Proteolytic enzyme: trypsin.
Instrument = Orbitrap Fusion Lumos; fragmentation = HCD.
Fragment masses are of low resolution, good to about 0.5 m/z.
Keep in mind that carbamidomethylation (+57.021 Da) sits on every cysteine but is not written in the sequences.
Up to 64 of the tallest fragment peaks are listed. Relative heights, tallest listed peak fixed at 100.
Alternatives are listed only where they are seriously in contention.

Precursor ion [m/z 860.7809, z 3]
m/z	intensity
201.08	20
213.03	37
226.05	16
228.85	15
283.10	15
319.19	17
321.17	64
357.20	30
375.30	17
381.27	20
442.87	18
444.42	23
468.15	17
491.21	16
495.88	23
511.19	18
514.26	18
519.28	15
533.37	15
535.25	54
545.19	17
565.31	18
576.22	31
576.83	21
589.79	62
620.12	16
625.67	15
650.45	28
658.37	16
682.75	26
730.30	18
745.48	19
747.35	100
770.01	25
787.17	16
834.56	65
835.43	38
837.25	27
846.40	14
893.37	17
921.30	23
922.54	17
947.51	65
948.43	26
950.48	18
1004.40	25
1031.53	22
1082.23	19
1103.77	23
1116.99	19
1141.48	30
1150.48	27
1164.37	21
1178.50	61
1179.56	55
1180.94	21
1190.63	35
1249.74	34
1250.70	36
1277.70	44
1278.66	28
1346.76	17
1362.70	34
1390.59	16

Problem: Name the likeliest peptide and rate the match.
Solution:
#1 IDYQGRPSGGFVISGVLSPDTISSK (0.99)

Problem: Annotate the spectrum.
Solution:
  321.17 y3
  535.25 y5
  650.45 y6
  747.35 y7
  834.56 y8
  947.51 y9
  1103.77 y11
  1190.63 y12
  1031.53 b10
  1178.50 b11
  589.79 b11^2
  1277.70 b12
  1390.59 b13
  201.08 a2
  835.43 y8 iso1
  948.43 y9 iso1
  1179.56 b11 iso1
  1278.66 b12 iso1

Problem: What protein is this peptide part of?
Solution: Centromere protein C (CENPC, Q03188), residues 756 to 780.